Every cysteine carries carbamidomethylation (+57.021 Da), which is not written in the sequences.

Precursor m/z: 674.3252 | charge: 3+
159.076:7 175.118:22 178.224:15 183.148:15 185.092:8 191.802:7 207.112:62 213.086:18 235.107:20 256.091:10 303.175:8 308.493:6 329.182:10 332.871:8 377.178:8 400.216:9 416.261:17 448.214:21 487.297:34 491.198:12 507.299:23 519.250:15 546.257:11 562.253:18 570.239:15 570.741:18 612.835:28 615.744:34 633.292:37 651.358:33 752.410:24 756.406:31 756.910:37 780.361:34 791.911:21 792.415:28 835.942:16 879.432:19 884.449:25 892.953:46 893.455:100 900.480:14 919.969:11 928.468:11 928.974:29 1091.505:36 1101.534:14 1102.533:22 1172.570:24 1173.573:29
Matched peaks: 175.118 [y1], 329.182 [b4], 377.178 [y3], 400.216 [b5], 448.214 [y4], 519.250 [y5], 546.257 [y10++], 633.292 [y6], 780.361 [y7], 879.432 [y8], 1091.505 [y10]
Peptide: AVASAISGDASPDVFNAASDR
P(correct): 0.99
Calculated mass: 2019.9498 Da; Share of listed intensity explained: 20%; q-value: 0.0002; Neutral mass: 2019.954 Da; Residues the ladder does not order: A1-S4, I6-S11, P12-D13, S19-D20

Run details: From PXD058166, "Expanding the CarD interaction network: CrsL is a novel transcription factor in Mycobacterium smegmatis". The biological source of the sample is Mycolicibacterium smegmatis. Enzyme: trypsin. The instrument was Orbitrap Fusion Lumos, and the fragmentation method was HCD.